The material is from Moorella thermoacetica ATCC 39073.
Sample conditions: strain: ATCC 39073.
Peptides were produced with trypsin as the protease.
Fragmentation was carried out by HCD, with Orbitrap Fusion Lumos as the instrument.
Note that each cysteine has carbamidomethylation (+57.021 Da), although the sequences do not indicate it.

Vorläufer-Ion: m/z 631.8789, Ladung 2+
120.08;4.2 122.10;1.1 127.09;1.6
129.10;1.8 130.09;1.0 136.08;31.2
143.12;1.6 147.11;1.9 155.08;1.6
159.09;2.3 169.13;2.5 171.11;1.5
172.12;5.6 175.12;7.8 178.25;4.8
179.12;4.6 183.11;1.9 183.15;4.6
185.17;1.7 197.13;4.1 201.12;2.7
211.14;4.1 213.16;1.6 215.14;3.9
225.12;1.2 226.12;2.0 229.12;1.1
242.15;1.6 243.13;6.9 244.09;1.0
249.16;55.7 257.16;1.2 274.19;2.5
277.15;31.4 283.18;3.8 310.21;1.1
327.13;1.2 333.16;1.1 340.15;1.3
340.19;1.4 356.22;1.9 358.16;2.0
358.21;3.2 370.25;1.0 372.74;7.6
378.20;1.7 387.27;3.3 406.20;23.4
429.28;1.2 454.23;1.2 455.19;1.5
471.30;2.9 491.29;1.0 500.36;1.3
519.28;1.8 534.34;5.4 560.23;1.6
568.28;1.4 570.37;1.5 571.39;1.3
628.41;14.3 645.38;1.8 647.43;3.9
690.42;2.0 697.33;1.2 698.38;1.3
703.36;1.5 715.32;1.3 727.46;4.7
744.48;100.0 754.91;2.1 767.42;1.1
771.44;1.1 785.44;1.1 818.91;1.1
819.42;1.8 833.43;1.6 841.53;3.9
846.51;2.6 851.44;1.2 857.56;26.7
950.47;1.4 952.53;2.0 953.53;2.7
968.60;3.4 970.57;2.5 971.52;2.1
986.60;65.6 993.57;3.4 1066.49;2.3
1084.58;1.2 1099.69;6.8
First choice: YLELPLFLVR - 99%
Mods: none | Chemical formula: C63H99N13O14 | Calculated monoisotopic mass: 1261.7434 Da | Mass error: -0.2 ppm | Intensity explained: 76% | Backbone bonds with an ion: 9 of 9 | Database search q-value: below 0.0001 | Order not shown by the fragments: none
Matched peaks:
- 744.48: y6
- 986.60: y8
- 249.16: a2
- 277.15: b2
- 136.08: immonium Y
- 857.56: y7
- 406.20: b3
- 175.12: y1
- 372.74: y6^2
- 243.13: internal LE
- 1099.69: y9
- 534.34: y4
- 183.15: internal LP-CO
- 120.08: immonium F
- 211.14: internal LP
- 215.14: internal LE-CO
- 647.43: y5
- 387.27: y3
- 358.21: internal PLF
- 471.30: internal LPLF
- 274.19: y2
- 356.22: internal LEL
- 519.28: b4
- 185.17: internal LV-CO
- 378.20: a3
- 213.16: internal LV
- 570.37: internal PLFLV
- 429.28: y7^2
- 257.16: y2-NH3
- 225.12: internal LE-H2O
- 491.29: a4
- 370.25: y3-NH3